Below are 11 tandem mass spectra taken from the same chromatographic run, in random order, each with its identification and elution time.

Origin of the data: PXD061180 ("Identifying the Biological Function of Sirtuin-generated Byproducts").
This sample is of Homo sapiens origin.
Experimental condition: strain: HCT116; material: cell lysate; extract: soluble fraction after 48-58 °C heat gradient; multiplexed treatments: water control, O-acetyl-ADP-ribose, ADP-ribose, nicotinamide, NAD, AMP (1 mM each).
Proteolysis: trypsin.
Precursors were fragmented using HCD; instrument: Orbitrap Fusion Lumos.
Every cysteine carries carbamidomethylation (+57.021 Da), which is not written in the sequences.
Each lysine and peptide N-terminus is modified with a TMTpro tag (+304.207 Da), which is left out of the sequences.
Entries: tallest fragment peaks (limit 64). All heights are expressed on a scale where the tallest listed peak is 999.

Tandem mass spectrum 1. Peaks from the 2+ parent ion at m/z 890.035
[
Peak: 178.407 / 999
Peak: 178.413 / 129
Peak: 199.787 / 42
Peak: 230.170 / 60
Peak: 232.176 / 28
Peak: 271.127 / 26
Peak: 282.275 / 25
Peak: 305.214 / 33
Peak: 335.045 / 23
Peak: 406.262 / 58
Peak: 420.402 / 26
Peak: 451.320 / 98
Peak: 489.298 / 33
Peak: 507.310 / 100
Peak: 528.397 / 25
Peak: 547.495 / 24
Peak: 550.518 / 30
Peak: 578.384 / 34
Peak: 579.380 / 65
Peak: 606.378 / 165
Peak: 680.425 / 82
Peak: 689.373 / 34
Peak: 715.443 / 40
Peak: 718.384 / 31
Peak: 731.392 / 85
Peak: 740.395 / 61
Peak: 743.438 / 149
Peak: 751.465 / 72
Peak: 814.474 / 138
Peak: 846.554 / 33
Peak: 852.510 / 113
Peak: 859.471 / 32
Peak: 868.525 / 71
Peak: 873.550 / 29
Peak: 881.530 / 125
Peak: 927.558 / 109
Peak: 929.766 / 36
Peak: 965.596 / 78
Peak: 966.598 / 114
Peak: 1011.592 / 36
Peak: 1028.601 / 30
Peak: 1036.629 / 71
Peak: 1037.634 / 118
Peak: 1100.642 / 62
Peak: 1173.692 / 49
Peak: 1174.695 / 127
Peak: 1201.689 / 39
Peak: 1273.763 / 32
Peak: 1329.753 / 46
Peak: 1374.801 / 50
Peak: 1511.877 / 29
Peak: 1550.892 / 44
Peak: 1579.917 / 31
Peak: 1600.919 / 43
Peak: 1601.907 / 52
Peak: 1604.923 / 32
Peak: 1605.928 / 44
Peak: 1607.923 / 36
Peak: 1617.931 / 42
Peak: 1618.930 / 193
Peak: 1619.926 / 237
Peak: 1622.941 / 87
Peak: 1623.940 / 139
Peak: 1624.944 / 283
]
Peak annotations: 451.320 [y1+]; 579.380 [y2+]; 680.425 [y3+]; 751.465 [y4+]; 852.510 [y5+]; 965.596 [y6+]; 1036.629 [y7+]; 1173.692 [y8+]; 406.262 [b1+]; 507.310 [b2+]; 606.378 [b3+]; 743.438 [b4+]; 814.474 [b5+]; 927.558 [b6+]; 1028.601 [b7+]; 489.298 [b2-H2O+]; 578.384 [a3+]; 715.443 [a4+]; 881.530 [precursor-NH3++]; 305.214 [cleaved tag]
Candidate: TTVHAITATQK (confidence 99%)
Retention time: 14.8 min

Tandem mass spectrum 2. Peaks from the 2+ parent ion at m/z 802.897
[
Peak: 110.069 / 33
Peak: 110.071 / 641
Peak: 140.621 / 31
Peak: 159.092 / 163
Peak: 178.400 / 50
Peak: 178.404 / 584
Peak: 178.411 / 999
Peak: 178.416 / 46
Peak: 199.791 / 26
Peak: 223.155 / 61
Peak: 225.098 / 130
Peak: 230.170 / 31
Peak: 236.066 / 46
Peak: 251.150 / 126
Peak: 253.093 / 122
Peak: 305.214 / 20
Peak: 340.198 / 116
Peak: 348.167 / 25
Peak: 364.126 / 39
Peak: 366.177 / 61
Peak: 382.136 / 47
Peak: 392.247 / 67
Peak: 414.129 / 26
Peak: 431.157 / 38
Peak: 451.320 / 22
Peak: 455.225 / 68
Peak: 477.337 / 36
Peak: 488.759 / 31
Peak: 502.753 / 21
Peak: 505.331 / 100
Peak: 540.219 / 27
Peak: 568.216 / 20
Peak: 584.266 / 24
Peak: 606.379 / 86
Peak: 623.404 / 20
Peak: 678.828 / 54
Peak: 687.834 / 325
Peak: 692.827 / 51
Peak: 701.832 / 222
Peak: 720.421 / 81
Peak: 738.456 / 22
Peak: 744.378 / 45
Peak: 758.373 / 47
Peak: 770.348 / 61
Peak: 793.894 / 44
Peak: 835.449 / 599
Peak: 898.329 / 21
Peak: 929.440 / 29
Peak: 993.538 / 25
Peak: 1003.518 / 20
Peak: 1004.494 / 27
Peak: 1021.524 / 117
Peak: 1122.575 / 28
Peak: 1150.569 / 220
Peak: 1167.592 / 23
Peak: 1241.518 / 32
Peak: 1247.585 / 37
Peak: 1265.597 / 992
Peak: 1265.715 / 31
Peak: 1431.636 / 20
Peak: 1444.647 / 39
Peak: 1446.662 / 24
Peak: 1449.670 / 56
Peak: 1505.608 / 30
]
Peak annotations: 340.198 [y3+]; 455.225 [y4+]; 584.266 [y5+]; 770.348 [y6+]; 392.247 [b1+]; 505.331 [b2+]; 606.379 [b3+]; 720.421 [b4+]; 835.449 [b5+]; 1021.524 [b6+]; 1150.569 [b7+]; 1265.597 [b8+]; 701.832 [b9++]; 758.373 [b10++]; 1003.518 [b6-H2O+]; 1004.494 [b6-NH3+]; 1247.585 [b8-H2O+]; 692.827 [b9-H2O++]; 477.337 [a2+]; 993.538 [a6+]; 1122.575 [a7+]; 793.894 [precursor-H2O++]; 223.155 [internal-HL-CO]; 225.098 [internal-DH-CO]; 251.150 [internal-HL]; 253.093 [internal-DH]; 364.126 [internal-EDH-H2O]; 366.177 [internal-DHL]; 382.136 [internal-EDH]; 431.157 [internal-DWE]; 568.216 [internal-WEDH]; 110.071 [immonium H]; 159.092 [immonium W]; 305.214 [cleaved tag]
Candidate: SLTNDWEDHLA (confidence 99%)
Retention time: 43.0 min

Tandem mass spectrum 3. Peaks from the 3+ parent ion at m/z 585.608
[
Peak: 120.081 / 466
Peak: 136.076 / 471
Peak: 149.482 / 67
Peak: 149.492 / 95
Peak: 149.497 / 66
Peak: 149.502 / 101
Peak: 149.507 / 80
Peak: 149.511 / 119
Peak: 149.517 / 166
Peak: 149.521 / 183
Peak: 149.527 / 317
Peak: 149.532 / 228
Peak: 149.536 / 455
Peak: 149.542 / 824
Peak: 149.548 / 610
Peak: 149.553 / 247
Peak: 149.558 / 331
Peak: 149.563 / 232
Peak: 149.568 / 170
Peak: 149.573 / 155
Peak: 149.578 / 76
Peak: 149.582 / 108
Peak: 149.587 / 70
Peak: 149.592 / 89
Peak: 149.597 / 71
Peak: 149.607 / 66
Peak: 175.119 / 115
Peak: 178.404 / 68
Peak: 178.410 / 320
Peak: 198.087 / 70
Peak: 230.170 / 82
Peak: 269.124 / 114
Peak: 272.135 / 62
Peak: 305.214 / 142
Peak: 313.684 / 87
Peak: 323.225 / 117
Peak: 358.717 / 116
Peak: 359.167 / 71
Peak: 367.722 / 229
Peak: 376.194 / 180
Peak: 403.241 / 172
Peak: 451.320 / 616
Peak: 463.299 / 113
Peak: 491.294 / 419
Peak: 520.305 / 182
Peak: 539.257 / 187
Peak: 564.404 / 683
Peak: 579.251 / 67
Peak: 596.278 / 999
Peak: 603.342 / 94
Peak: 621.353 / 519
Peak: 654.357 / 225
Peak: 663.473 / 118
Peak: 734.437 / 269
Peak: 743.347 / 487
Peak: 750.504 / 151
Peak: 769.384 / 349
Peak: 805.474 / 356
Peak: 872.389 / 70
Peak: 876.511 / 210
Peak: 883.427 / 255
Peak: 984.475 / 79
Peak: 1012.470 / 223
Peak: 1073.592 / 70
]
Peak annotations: 175.119 [y1+]; 376.194 [y3+]; 539.257 [y4+]; 596.278 [y5+]; 743.347 [y6+]; 872.389 [y7+]; 491.294 [b1+]; 654.357 [b2+]; 769.384 [b3+]; 883.427 [b4+]; 1012.470 [b5+]; 272.135 [y2-NH3+]; 359.167 [y3-NH3+]; 579.251 [y5-NH3+]; 463.299 [a1+]; 984.475 [a5+]; 120.081 [immonium F]; 136.076 [immonium Y]; 305.214 [cleaved tag]
Candidate: WYDNEFGYSNR (confidence 99%)
Retention time: 35.8 min

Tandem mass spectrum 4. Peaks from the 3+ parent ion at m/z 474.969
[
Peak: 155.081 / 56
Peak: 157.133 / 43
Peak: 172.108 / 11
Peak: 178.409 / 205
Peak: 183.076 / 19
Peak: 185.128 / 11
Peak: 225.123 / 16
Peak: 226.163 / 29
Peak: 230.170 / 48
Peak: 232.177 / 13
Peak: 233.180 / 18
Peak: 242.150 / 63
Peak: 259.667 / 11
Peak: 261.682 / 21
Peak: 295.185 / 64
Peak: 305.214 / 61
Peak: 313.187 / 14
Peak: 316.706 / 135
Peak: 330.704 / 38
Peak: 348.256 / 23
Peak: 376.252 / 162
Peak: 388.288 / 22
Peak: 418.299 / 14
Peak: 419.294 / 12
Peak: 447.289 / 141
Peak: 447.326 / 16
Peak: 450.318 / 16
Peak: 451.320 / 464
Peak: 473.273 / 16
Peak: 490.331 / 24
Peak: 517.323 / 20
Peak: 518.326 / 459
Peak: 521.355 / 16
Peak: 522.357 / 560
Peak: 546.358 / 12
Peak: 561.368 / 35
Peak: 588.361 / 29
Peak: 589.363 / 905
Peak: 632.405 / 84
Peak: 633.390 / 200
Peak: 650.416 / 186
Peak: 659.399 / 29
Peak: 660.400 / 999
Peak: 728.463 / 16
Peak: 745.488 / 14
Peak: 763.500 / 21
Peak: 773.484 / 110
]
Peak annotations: 451.320 [y1+]; 226.163 [y1++]; 522.357 [y2+]; 261.682 [y2++]; 650.416 [y3+]; 763.500 [y4+]; 376.252 [b1+]; 447.289 [b2+]; 518.326 [b3+]; 589.363 [b4+]; 660.400 [b5+]; 773.484 [b6+]; 632.405 [y3-H2O+]; 633.390 [y3-NH3+]; 745.488 [y4-H2O+]; 348.256 [a1+]; 419.294 [a2+]; 490.331 [a3+]; 561.368 [a4+]; 157.133 [internal-AL-CO]; 185.128 [internal-AL]; 242.150 [internal-LQ]; 313.187 [internal-ALQ]; 305.214 [cleaved tag]
Candidate: AAAAALQAK (confidence 99%)
Retention time: 23.4 min

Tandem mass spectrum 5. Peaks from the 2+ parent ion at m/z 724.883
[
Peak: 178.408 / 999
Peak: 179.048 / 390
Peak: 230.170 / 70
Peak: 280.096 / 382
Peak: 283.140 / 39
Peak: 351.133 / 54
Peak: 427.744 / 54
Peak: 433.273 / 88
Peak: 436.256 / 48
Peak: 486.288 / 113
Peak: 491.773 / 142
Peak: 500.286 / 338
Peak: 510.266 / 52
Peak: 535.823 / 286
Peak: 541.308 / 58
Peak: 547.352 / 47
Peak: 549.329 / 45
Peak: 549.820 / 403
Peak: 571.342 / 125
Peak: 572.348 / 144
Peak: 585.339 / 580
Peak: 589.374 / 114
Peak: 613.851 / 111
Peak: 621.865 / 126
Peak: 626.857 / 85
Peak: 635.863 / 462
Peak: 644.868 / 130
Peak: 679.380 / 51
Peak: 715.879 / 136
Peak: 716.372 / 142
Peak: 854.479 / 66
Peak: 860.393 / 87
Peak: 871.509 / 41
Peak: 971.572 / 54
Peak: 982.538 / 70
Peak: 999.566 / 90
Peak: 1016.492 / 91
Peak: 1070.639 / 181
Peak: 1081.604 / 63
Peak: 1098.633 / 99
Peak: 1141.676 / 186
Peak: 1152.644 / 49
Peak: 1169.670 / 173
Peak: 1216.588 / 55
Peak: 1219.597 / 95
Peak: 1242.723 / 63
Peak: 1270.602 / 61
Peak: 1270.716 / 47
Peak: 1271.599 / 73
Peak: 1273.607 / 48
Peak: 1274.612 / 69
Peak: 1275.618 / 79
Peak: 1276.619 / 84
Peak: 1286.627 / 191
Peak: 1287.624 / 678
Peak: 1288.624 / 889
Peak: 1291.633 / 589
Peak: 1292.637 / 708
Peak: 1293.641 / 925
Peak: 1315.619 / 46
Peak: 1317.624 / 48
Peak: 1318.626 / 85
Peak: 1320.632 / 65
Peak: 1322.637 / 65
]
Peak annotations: 179.048 [y1+]; 280.096 [y2+]; 351.133 [y3+]; 860.393 [y8+]; 1016.492 [y9+]; 433.273 [b1+]; 589.374 [b2+]; 871.509 [b5+]; 436.256 [b5++]; 999.566 [b6+]; 500.286 [b6++]; 1098.633 [b7+]; 549.820 [b7++]; 1169.670 [b8+]; 585.339 [b8++]; 1270.716 [b9+]; 635.863 [b9++]; 572.348 [b2-NH3+]; 854.479 [b5-NH3+]; 427.744 [b5-NH3++]; 982.538 [b6-NH3+]; 491.773 [b6-NH3++]; 1081.604 [b7-NH3+]; 541.308 [b7-NH3++]; 1152.644 [b8-NH3+]; 626.857 [b9-H2O++]; 971.572 [a6+]; 1070.639 [a7+]; 1141.676 [a8+]; 1242.723 [a9+]; 715.879 [precursor-H2O++]; 716.372 [precursor-NH3++]; 283.140 [internal-PGQ]; 510.266 [internal-PGQQV]
Candidate: QRPGQQVATC (confidence 99%)
Retention time: 9.4 min

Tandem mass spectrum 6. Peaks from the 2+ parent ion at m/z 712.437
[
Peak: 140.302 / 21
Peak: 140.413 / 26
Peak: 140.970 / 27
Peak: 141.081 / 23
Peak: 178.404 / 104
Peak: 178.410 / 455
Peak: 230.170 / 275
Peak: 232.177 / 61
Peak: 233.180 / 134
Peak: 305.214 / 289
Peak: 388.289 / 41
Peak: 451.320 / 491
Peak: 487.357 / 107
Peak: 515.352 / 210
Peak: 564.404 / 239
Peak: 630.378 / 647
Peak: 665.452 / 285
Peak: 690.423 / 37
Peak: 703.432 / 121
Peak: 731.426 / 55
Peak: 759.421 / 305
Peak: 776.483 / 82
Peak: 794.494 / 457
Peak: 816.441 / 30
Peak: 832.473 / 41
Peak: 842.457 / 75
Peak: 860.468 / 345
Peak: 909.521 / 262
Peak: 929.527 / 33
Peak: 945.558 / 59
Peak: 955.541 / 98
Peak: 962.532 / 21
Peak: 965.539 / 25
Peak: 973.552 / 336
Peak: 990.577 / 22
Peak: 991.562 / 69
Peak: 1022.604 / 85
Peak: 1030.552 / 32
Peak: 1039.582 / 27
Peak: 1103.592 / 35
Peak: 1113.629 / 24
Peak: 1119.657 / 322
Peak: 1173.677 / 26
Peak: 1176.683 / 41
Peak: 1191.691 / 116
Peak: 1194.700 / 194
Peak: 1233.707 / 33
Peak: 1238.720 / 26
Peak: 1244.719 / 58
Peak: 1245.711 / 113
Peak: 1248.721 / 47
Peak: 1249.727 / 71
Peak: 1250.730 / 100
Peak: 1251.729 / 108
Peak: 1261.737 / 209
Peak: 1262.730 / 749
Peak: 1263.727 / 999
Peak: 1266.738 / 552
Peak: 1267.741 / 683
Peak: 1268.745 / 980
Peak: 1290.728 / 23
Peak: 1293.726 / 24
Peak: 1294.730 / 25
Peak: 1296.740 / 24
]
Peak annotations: 451.320 [y1+]; 564.404 [y2+]; 665.452 [y3+]; 794.494 [y4+]; 909.521 [y5+]; 1022.604 [y6+]; 515.352 [b2+]; 630.378 [b3+]; 759.421 [b4+]; 860.468 [b5+]; 973.552 [b6+]; 776.483 [y4-H2O+]; 842.457 [b5-H2O+]; 955.541 [b6-H2O+]; 487.357 [a2+]; 731.426 [a4+]; 832.473 [a5+]; 945.558 [a6+]; 703.432 [precursor-H2O++]; 305.214 [cleaved tag]
Candidate: PLDETLK (confidence 99%)
Retention time: 37.6 min

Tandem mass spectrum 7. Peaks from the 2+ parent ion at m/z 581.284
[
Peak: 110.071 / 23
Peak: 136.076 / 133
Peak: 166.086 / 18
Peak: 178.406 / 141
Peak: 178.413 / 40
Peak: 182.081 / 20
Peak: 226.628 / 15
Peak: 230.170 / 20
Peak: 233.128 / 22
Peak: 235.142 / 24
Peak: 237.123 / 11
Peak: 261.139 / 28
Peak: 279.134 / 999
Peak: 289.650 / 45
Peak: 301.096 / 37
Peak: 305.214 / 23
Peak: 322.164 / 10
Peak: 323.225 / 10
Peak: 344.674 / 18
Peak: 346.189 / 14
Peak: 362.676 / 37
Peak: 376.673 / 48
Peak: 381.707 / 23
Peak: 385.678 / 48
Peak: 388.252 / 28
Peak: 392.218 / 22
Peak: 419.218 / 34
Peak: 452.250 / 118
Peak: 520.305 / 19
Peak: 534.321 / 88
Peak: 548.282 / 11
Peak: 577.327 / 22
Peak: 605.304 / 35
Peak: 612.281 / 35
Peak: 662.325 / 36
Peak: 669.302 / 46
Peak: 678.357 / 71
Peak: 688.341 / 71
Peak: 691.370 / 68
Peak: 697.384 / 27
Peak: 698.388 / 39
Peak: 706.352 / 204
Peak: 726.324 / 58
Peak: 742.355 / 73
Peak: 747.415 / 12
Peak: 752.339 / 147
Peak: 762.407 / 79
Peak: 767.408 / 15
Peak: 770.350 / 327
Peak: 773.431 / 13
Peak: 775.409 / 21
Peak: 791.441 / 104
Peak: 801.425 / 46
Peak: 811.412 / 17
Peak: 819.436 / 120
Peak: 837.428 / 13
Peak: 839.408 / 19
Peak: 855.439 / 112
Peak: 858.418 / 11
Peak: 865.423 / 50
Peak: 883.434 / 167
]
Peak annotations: 182.081 [y1+]; 279.134 [y2+]; 392.218 [y3+]; 452.250 [b1+]; 612.281 [b2+]; 669.302 [b3+]; 770.350 [b4+]; 883.434 [b5+]; 548.282 [b2-CH4SO+]; 605.304 [b3-CH4SO+]; 706.352 [b4-CH4SO+]; 752.339 [b4-H2O+]; 819.436 [b5-CH4SO+]; 865.423 [b5-H2O+]; 742.355 [a4+]; 855.439 [a5+]; 136.076 [immonium Y]; 305.214 [cleaved tag]
Candidate: M[Oxidation]CGTLPY (confidence 99%)
Retention time: 25.8 min

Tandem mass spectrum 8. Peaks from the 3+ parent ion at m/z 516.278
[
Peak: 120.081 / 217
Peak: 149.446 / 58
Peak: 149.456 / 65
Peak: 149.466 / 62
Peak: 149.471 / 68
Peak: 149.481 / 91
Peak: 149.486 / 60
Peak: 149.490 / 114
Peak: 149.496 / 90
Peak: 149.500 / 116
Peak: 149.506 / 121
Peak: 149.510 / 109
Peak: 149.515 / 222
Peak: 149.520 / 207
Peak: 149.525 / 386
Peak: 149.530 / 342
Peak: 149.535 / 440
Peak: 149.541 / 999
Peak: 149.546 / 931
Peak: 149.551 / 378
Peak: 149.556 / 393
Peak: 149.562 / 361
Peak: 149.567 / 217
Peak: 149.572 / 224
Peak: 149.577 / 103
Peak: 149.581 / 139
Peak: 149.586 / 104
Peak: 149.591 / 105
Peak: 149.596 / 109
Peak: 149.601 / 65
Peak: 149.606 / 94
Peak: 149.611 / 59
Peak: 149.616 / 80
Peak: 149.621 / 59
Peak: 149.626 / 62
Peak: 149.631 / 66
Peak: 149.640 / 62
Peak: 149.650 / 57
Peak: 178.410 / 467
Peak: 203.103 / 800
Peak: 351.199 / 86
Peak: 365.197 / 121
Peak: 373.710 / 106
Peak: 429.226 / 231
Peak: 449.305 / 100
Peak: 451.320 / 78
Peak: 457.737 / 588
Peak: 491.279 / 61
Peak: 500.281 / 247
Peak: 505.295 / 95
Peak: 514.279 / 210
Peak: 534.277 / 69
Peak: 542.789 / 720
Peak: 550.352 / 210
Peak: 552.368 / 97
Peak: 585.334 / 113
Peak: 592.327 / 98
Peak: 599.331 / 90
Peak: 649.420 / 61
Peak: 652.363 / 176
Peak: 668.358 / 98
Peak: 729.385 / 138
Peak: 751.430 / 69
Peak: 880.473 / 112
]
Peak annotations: 203.103 [y2+]; 491.279 [b2+]; 592.327 [b3+]; 729.385 [b4+]; 365.197 [b4++]; 429.226 [b5++]; 457.737 [b6++]; 514.279 [b7++]; 542.789 [b8++]; 599.331 [b9++]; 534.277 [b8-NH3++]; 120.081 [immonium F]
Candidate: GETHQGIGLFPS (confidence 99%)
Retention time: 39.6 min

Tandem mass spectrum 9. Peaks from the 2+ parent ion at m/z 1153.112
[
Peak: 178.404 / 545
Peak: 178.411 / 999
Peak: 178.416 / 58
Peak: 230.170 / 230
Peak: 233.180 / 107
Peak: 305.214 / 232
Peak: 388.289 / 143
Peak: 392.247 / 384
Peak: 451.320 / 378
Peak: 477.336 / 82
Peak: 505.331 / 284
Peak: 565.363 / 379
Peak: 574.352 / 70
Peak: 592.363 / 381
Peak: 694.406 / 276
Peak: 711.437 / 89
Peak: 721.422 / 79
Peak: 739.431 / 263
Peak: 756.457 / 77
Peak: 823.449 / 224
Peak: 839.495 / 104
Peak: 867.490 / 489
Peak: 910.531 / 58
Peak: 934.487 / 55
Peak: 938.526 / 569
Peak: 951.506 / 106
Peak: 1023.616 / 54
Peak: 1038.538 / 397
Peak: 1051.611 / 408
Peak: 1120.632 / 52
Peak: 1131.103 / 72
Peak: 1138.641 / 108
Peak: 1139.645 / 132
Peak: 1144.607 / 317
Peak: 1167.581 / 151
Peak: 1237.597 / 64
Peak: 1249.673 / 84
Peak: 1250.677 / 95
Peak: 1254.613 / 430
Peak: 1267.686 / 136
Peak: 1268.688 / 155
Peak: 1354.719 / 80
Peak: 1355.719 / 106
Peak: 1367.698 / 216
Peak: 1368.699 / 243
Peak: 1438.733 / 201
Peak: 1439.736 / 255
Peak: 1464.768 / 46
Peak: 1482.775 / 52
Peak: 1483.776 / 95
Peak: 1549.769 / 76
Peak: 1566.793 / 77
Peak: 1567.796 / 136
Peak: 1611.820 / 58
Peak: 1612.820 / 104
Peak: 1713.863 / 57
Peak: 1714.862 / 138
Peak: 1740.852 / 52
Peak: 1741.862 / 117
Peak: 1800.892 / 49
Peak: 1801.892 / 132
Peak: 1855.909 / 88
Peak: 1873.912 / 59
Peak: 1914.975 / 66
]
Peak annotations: 451.320 [y1+]; 565.363 [y2+]; 694.406 [y3+]; 823.449 [y4+]; 951.506 [y5+]; 1038.538 [y6+]; 1167.581 [y7+]; 1254.613 [y8+]; 1367.698 [y9+]; 1438.733 [y10+]; 1566.793 [y11+]; 1713.863 [y12+]; 1800.892 [y13+]; 392.247 [b1+]; 505.331 [b2+]; 592.363 [b3+]; 739.431 [b4+]; 867.490 [b5+]; 938.526 [b6+]; 1051.611 [b7+]; 1138.641 [b8+]; 1267.686 [b9+]; 1354.719 [b10+]; 1482.775 [b11+]; 1611.820 [b12+]; 1740.852 [b13+]; 934.487 [y5-NH3+]; 1237.597 [y8-NH3+]; 1549.769 [y11-NH3+]; 574.352 [b3-H2O+]; 721.422 [b4-H2O+]; 1120.632 [b8-H2O+]; 1249.673 [b9-H2O+]; 1464.768 [b11-H2O+]; 477.336 [a2+]; 711.437 [a4+]; 839.495 [a5+]; 910.531 [a6+]; 1023.616 [a7+]; 1144.607 [precursor-NH3++]; 305.214 [cleaved tag]; 1139.645 [b8+ M+1]; 1250.677 [b9-H2O+ M+1]; 1268.688 [b9+ M+1]; 1355.719 [b10+ M+1]; 1368.699 [y9+ M+1]; 1439.736 [y10+ M+1]; 1567.796 [y11+ M+1]; 1612.820 [b12+ M+1]
Candidate: SLSFQALSESQEENK (confidence 99%)
Retention time: 48.9 min

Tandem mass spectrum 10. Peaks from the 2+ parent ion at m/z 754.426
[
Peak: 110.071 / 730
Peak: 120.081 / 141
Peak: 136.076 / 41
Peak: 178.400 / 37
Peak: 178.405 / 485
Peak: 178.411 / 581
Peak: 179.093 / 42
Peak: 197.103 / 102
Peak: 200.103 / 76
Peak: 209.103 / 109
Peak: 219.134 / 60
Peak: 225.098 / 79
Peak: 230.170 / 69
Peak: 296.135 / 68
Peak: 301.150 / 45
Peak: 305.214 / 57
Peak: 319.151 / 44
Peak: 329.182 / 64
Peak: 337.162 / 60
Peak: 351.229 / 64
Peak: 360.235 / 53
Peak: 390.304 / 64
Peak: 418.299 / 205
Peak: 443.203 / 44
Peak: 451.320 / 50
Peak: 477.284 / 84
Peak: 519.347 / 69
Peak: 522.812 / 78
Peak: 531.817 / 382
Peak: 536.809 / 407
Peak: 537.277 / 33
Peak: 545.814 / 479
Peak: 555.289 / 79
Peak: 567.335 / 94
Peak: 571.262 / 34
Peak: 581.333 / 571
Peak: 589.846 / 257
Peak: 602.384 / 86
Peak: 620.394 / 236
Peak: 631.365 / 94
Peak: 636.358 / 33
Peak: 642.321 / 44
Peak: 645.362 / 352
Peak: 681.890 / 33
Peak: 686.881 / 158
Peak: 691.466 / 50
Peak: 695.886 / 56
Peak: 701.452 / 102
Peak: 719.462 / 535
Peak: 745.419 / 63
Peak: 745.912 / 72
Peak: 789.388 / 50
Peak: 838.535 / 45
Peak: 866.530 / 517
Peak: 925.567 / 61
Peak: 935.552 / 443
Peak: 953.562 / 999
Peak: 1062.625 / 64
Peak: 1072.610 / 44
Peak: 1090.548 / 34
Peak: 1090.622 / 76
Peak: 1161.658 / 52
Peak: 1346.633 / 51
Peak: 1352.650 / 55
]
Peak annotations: 219.134 [y2+]; 555.289 [y5+]; 642.321 [y6+]; 789.388 [y7+]; 1090.548 [y10+]; 418.299 [b1+]; 519.347 [b2+]; 620.394 [b3+]; 719.462 [b4+]; 866.530 [b5+]; 953.562 [b6+]; 1090.622 [b7+]; 545.814 [b7++]; 1161.658 [b8+]; 581.333 [b8++]; 645.362 [b9++]; 695.886 [b10++]; 329.182 [y3-H2O+]; 537.277 [y5-H2O+]; 602.384 [b3-H2O+]; 701.452 [b4-H2O+]; 935.552 [b6-H2O+]; 1072.610 [b7-H2O+]; 536.809 [b7-H2O++]; 636.358 [b9-H2O++]; 686.881 [b10-H2O++]; 390.304 [a1+]; 691.466 [a4+]; 838.535 [a5+]; 925.567 [a6+]; 1062.625 [a7+]; 745.419 [precursor-H2O++]; 745.912 [precursor-NH3++]; 197.103 [internal-SH-CO]; 200.103 [internal-AQ]; 209.103 [internal-HA]; 225.098 [internal-SH]; 296.135 [internal-SHA]; 301.150 [internal-AQT]; 337.162 [internal-HAQ]; 443.203 [internal-FSHA]; 110.071 [immonium H]; 120.081 [immonium F]; 305.214 [cleaved tag]
Candidate: ITTVFSHAQTV (confidence 99%)
Retention time: 53.1 min

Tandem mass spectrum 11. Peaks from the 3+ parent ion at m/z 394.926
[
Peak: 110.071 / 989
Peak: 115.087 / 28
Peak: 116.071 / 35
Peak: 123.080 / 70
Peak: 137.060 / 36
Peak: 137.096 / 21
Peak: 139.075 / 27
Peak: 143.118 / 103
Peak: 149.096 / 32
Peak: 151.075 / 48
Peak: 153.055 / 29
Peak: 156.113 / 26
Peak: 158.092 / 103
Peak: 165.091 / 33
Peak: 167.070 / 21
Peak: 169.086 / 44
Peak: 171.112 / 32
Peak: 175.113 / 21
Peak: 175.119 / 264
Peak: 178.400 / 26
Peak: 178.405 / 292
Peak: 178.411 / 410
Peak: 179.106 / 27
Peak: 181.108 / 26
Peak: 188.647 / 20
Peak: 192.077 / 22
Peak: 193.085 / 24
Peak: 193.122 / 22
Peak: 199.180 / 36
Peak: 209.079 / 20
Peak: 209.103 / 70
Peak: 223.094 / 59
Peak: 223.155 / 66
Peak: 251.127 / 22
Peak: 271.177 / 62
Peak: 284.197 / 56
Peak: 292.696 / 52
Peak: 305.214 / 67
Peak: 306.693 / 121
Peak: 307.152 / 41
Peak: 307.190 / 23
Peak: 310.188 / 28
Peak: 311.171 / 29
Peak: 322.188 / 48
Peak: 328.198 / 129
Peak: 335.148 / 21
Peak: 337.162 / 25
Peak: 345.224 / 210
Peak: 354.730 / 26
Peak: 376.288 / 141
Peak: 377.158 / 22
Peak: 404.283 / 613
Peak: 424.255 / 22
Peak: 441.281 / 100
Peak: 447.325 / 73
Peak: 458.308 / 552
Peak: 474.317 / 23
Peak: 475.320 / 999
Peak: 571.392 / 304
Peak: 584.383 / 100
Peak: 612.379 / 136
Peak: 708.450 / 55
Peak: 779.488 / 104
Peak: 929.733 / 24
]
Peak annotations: 175.119 [y1+]; 345.224 [y3+]; 458.308 [y4+]; 571.392 [y5+]; 708.450 [y6+]; 354.730 [y6++]; 779.488 [y7+]; 404.283 [b1+]; 475.320 [b2+]; 612.379 [b3+]; 306.693 [b3++]; 158.092 [y1-NH3+]; 271.177 [y2-NH3+]; 328.198 [y3-NH3+]; 441.281 [y4-NH3+]; 376.288 [a1+]; 447.325 [a2+]; 584.383 [a3+]; 143.118 [internal-LG-CO]; 171.112 [internal-LG]; 181.108 [internal-AH-CO]; 209.103 [internal-AH]; 284.197 [internal-ILG]; 322.188 [internal-AHI]; 110.071 [immonium H]; 305.214 [cleaved tag]
Candidate: VAHILGIR (confidence 99%)
Retention time: 36.6 min